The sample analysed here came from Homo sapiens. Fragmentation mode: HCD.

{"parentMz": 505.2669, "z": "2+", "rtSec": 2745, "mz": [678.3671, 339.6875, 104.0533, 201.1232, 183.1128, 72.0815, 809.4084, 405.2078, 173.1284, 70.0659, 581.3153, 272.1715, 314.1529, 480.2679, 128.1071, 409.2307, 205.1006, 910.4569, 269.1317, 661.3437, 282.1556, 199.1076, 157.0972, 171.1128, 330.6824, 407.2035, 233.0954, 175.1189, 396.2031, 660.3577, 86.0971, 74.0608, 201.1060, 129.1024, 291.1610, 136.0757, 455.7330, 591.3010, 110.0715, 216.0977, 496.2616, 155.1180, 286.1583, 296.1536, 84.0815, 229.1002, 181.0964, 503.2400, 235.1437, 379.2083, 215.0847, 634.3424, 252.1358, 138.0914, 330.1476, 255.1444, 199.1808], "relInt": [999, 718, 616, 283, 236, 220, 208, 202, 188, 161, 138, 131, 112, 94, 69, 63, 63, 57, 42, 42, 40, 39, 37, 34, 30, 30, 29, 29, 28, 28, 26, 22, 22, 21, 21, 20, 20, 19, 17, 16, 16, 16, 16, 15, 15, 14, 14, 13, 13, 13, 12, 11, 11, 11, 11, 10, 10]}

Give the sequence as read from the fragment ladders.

At charge 2+, a precursor m/z of 505.2669 gives a neutral mass of 1008.519 Da.

With water plus a proton (19.018) as the starting point, the y ladder from the C-terminus reads:
y1 175.1189: +156.1011 = R
y2 272.1715: +97.0526 = P
y3 409.2307: +137.0592 = H
y4 480.2679: +71.0372 = A
y5 581.3153: +101.0474 = T
y6 678.3671: +97.0518 = P
y7 809.4084: +131.0413 = M
y8 910.4569: +101.0485 = T
From the last y ion to the whole peptide (MH+): 99.07 = V

The matched peptide reads VTMPTAHPR and has a calculated mass of 1008.517 Da.

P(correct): 0.99
Ions assigned: 70.0659 [imm. P] | 72.0815 [imm. V] | 74.0608 [imm. T] | 104.0533 [imm. M] | 110.0715 [imm. H] | 171.1128 [internal PT-CO] | 173.1284 [a2] | 175.1189 [y1] | 181.0964 [internal PT-H2O] | 183.1128 [b2-H2O] | 199.1076 [internal PT] | 201.1060 [internal MP-CO] | 201.1232 [b2] | 205.1006 [internal TM-CO] | 215.0847 [internal TM-H2O] | 229.1002 [internal MP] | 233.0954 [internal TM] | 255.1444 [y2-NH3] | 272.1715 [y2] | 282.1556 [y5-H2O++] | 291.1610 [y5++] | 314.1529 [b3-H2O] | 330.1476 [internal TMP] | 330.6824 [y6-H2O++] | 339.6875 [y6++] | 396.2031 [y7-H2O++] | 405.2078 [y7++] | 407.2035 [internal PTAH] | 409.2307 [y3] | 455.7330 [y8++] | 480.2679 [y4] | 496.2616 [precursor-H2O++] | 581.3153 [y5] | 660.3577 [y6-H2O] | 661.3437 [y6-NH3] | 678.3671 [y6] | 809.4084 [y7] | 910.4569 [y8]